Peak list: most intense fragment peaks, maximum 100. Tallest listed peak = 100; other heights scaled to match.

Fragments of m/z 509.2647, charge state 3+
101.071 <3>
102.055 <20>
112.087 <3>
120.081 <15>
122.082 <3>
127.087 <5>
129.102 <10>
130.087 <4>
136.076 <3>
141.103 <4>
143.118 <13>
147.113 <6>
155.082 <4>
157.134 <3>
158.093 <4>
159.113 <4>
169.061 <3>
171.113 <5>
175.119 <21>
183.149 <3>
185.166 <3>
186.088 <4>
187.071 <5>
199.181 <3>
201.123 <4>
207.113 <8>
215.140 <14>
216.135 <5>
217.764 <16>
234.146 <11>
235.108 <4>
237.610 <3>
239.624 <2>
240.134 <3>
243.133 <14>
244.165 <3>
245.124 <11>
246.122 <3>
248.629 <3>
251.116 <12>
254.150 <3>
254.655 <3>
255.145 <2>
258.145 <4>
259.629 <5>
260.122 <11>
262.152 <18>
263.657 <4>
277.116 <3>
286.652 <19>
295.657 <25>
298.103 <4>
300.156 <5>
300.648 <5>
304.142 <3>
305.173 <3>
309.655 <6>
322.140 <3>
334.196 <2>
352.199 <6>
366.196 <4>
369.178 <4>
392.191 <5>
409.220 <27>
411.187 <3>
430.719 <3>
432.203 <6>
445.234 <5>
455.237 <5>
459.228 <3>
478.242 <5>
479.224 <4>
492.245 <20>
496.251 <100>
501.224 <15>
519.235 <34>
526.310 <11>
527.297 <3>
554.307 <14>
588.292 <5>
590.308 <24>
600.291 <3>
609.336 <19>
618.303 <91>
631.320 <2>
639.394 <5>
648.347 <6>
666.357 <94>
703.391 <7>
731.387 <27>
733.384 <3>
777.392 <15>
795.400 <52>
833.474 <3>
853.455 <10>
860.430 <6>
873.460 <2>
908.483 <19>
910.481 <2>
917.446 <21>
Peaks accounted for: 175.119 is y_1 +R | 262.152 is y_2 +S | 409.220 is y_3 +F | 496.251 is y_4 +S | 248.629 is y_4++ | 609.336 is y_5 +L | 305.173 is y_5++ | 666.357 is y_6 +G | 795.400 is y_7 +E | 908.483 is y_8 +L | 304.142 is b_2 +M[Oxidation]R | 432.203 is b_3 +Q | 519.235 is b_4 +S | 260.122 is b_4++ | 618.303 is b_5 +V | 309.655 is b_5++ | 731.387 is b_6 +L | 366.196 is b_6++ | 860.430 is b_7 +E | 430.719 is b_7++ | 917.446 is b_8 +G | 459.228 is b_8++ | 158.093 is y_1-NH3 | 245.124 is y_2-NH3 | 392.191 is y_3-NH3 | 478.242 is y_4-H2O | 479.224 is y_4-NH3 | 239.624 is y_4-H2O++ | 648.347 is y_6-H2O | 777.392 is y_7-H2O | 455.237 is b_4-CH4SO | 501.224 is b_4-H2O | 251.116 is b_4-H2O++ | 554.307 is b_5-CH4SO | 600.291 is b_5-H2O | 300.648 is b_5-H2O++ | 853.455 is b_8-CH4SO | 590.308 is a_5 | 703.391 is a_6 | 143.118 is int(GL-CO) | 169.061 is int(EG-H2O) | 171.113 is int(GL) | 187.071 is int(EG) | 201.123 is int(LS) | 207.113 is int(SF-CO) | 215.140 is int(LE-CO) | 235.108 is int(SF) | 240.134 is int(GLS-H2O) | 243.133 is int(LE) | 258.145 is int(GLS) | 300.156 is int(LEG) | 322.140 is int(SFS) | 101.071 is immonium Q | 102.055 is immonium E | 112.087 is immonium R-NH3 | 120.081 is immonium F
Best match: M[Oxidation]RQSVLEGLSFSR
P(correct): 99%
Molecular formula: C64H108N20O21S; Explained intensity: 77%; Bonds covered: 11 of 12; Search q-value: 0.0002; From protein: Constitutive coactivator of PPAR-gamma-like protein 1 (FAM120A, Q9NZB2); Species: Homo sapiens; Neutral mass: 1524.772 Da

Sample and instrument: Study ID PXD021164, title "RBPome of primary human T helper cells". The sample derives from Homo sapiens. Conditions of this sample: material: CD4+ T helper cells (TH0 culture); treatment: UV crosslinking; extract: oligo-dT RNA interactome capture eluate, RNase treated. Peptides were produced with trypsin as the protease. How were the spectra acquired? On Q Exactive HF, using HCD.